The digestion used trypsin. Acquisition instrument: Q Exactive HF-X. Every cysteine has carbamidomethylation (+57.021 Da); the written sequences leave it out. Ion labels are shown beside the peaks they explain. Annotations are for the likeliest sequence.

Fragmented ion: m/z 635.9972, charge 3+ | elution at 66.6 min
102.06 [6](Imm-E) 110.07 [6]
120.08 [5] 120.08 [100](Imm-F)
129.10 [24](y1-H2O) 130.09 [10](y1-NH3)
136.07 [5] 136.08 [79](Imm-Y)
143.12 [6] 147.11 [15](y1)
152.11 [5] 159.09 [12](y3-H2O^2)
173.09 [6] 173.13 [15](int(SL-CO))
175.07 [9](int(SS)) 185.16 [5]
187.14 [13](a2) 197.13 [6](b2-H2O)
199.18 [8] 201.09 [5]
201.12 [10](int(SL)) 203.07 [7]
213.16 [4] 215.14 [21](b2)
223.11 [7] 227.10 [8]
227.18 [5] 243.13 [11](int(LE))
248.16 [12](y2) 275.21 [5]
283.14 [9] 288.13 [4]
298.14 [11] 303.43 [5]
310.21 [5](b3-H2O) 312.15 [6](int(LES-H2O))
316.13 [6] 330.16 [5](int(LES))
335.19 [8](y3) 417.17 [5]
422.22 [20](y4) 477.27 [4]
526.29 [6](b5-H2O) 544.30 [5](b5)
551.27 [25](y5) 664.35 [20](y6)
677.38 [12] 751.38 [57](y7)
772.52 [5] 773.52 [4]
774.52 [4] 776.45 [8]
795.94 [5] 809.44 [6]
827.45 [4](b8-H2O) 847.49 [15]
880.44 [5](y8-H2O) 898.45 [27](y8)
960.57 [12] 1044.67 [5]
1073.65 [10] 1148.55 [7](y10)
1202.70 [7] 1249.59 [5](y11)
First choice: LTLESLTSYFSIESSTK
Confidence: secure
Also possible: none
Mods: none; Matched intensity: 71%; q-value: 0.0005
Probable second peptide in the scan: DSITTWEILAVSLSDKK (3+, m/z 636.01): b2 203.07, y2 275.21, y4 477.27, y6 677.38, y7 776.45, y8 847.49, y9 960.57, y10 1073.65, y11 1202.70